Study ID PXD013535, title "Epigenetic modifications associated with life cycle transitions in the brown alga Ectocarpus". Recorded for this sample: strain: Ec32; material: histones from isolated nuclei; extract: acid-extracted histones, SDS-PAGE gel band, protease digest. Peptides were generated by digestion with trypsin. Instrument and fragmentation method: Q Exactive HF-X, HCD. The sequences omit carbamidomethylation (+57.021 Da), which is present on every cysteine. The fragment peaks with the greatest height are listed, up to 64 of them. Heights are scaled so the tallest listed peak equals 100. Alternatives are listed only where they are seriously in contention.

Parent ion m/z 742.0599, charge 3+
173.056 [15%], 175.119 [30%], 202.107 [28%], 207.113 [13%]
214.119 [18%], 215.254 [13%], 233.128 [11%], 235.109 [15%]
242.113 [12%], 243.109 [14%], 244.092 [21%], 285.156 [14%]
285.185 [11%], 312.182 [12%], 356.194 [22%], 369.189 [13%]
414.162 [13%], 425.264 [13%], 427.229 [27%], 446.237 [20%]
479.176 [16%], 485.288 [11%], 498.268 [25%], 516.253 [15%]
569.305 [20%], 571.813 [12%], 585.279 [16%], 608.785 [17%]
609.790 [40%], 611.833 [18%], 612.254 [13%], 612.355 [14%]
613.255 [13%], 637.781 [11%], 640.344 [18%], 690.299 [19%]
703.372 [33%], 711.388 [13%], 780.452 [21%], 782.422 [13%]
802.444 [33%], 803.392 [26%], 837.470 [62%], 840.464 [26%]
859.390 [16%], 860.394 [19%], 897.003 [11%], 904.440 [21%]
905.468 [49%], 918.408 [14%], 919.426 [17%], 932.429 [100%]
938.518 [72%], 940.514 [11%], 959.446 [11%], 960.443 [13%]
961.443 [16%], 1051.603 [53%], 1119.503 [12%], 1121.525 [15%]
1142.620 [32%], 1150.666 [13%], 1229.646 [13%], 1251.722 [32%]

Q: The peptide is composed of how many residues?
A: Peptide length = 27 residues.

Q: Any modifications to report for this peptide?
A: No, nothing to report.

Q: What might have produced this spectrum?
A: AAAAAAAAAAAAAASPGSVVGSLPSSR
Confidence: 0.99

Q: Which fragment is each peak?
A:
y1 175.119
y4 446.237
y7 703.372
y8 802.444
y12 1142.620
y12++ 571.813
y13 1229.646
b3 214.119
b4 285.156
b5 356.194
b6 427.229
b7 498.268
b8 569.305
b9 640.344
b11 782.422
SPG internal 242.113

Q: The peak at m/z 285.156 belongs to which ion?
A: The ion observed at m/z 285.156 is b4. It represents the first 4 residues (AAAA), charge 1+.

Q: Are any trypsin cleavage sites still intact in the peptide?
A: No site was missed.

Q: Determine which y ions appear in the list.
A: y1, y4, y7, y8, y12 and y13.